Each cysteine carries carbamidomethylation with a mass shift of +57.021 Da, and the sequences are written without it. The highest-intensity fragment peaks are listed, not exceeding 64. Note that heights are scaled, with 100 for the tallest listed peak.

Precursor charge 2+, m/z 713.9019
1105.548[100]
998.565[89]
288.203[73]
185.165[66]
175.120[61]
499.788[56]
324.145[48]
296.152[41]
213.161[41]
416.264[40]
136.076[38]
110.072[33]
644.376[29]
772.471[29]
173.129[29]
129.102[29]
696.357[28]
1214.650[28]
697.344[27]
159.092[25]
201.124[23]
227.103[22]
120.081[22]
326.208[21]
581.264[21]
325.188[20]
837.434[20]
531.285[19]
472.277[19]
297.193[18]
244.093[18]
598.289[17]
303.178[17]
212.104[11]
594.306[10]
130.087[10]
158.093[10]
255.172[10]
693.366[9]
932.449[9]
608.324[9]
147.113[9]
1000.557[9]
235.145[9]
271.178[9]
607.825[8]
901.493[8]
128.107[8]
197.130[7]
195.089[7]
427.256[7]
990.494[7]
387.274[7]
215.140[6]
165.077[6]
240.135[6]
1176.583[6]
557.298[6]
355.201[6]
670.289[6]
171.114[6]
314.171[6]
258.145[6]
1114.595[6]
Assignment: VITDPEKLDQIR
P(correct): 0.99
Modified residues: none; Molecular formula: C62H107N17O21; Monoisotopic mass: 1425.7827 Da; Error: +4.6 ppm; Matched intensity: 46%; Source protein: T-complex protein 1 subunit alpha (TCP1, P17987); Location: 253-264; Species: Homo sapiens
Peak assignments: 158.093 is y1-17, 175.120 is y1, 185.165 is a2, 197.130 is internal IT-18, 213.161 is b2, 215.140 is internal IT, 227.103 is internal PE, 240.135 is internal EK-18, 244.093 is internal DQ, 258.145 is internal EK, 271.178 is y2-17, 288.203 is y2, 355.201 is internal PEK, 416.264 is y3, 499.788 is y8^2, 531.285 is y4, 557.298 is y9^2, 607.825 is y10^2, 608.324 is y10^2 isotope, 644.376 is y5, 772.471 is y6, 998.565 is y8, 1214.650 is y10

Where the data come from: Taxon: Homo sapiens. The experiment used HCD for fragmentation.